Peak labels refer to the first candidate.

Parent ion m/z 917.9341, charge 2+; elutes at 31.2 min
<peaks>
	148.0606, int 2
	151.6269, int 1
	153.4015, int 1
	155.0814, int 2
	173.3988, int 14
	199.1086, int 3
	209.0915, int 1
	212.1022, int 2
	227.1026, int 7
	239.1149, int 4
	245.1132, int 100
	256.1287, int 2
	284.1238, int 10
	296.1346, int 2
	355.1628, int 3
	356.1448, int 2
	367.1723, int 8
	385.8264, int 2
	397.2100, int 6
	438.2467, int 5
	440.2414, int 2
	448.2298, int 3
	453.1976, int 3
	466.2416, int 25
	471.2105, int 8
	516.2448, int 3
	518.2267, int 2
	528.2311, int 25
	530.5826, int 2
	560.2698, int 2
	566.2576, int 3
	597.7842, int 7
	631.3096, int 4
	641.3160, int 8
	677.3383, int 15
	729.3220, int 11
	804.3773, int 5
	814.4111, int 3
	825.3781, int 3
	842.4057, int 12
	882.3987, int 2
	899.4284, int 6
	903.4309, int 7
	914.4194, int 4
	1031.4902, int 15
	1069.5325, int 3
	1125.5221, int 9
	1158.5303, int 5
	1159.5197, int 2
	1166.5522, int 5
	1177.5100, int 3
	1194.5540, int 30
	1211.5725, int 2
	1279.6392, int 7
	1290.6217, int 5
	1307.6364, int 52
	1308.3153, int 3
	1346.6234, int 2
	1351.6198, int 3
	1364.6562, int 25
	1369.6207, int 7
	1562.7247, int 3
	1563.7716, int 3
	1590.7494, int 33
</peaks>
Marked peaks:
y2	245.1132
b12	1307.6364
b15	1590.7494
b11	1194.5540
b13	1364.6562
b5	466.2416
y5	528.2311
b7	677.3383
b10	1031.4902
int PNPEQY	729.3220
int GPE	284.1238
y4	471.2105
y6	641.3160
b4	367.1723
b9	903.4309
y12	1369.6207
b11^2	597.7842
a12	1279.6392
y2-18	227.1026
int IGPE	397.2100
y10	1158.5303
b12-17	1290.6217
a5	438.2467
a11	1166.5522
y7	804.3773
y8-18	914.4194
int PEQYI	631.3096
b2	239.1149
y4-18	453.1976
b10^2	516.2448
b5-18	448.2298
int PEQ	355.1628
y12-18	1351.6198
int PNPEQ	566.2576
int PEQY	518.2267
y1	148.0606
int GP	155.0814
int PN	212.1022
y3-18	356.1448
b3	296.1346
Top candidate: THGAVPNPEQYIGPEPE (0.99)
Formula: C81H119N21O28 | Calculated mass: 1833.8533 Da | Error: +0.2 ppm | Matched intensity: 85% | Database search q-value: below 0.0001 | Species: Ferrimicrobium acidiphilum | Termini: one end was not made by the enzyme

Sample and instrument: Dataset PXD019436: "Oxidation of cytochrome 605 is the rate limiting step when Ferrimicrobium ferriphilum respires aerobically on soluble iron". Material from Ferrimicrobium acidiphilum DSM 19497 was analysed. Conditions of this sample: run type: fraction series; strain: DSM 19497; material: cells; fraction: basic reverse phase fraction 05. Cleaved with trypsin. Instrument: Orbitrap Fusion, HCD.